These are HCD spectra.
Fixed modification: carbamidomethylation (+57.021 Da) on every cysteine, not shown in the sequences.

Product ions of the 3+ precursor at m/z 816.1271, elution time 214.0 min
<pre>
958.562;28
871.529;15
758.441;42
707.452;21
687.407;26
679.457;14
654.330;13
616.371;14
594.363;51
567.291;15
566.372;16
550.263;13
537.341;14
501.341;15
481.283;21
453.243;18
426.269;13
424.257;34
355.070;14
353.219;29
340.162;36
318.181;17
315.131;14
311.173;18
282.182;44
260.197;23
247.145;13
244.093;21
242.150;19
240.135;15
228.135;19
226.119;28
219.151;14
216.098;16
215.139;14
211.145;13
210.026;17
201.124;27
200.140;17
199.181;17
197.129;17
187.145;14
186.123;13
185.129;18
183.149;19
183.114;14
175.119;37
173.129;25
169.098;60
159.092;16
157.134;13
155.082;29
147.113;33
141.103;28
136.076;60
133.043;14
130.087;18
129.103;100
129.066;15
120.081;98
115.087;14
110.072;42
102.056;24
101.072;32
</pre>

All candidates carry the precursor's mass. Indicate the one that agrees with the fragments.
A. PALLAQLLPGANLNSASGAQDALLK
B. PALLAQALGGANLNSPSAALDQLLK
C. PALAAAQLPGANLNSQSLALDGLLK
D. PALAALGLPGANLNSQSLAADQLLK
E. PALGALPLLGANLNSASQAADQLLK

The answer is D, PALAALGLPGANLNSQSLAADQLLK.

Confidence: 99%
Ion assignments:
147.113: y1
260.197: y2
187.145: y3++
501.341: y4
616.371: y5
687.407: y6
758.441: y7
871.529: y8
958.562: y9
169.098: b2
282.182: b3
353.219: b4
424.257: b5
537.341: b6
594.363: b7
707.452: b8
129.103: y1-H2O
130.087: y1-NH3
141.103: a2
566.372: a7
679.457: a8
226.119: internal PGA
242.150: internal ALG
315.131: internal ADQ
340.162: internal PGAN
567.291: internal PGANLN
101.072: Q immonium